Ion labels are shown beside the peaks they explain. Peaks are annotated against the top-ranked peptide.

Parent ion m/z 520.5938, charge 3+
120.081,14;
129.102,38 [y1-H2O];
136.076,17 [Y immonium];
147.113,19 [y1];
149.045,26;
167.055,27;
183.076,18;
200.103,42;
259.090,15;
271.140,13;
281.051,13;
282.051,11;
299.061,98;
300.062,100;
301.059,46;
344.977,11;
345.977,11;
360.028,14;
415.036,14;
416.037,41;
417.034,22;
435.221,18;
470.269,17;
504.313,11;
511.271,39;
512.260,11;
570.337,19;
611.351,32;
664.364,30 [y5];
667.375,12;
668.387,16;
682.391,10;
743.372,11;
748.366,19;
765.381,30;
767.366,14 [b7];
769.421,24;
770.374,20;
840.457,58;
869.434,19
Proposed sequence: HVVSTNEEPEKYK
Assignment confidence: 90%
Elemental formula: C68H106N18O24
Precursor error: -2.0 ppm
Share of listed intensity explained: 12%
Bond coverage: 3 of 12
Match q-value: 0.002
Source protein: Tubulointerstitial nephritis antigen-like (Tinag, Q9WUR0)
Taxon: Mus musculus
Precursor neutral mass: 1558.760 Da
Further peaks fit a co-eluting peptide: AQASAPAQAPK, 2+, precursor 520.28. Ions: 200.103 is b2; 271.140 is b3; 611.351 is y6; 682.391 is y7; 769.421 is y8; 840.457 is y9

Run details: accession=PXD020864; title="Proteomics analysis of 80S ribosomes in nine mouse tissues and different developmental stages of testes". Material from Mus musculus was analysed. Recorded for this sample: material: kidney; time: adult; extract: 80S ribosome (monosome) proteins. Digestion protease: trypsin. The spectra come from Orbitrap Fusion Lumos, and fragmentation was by HCD.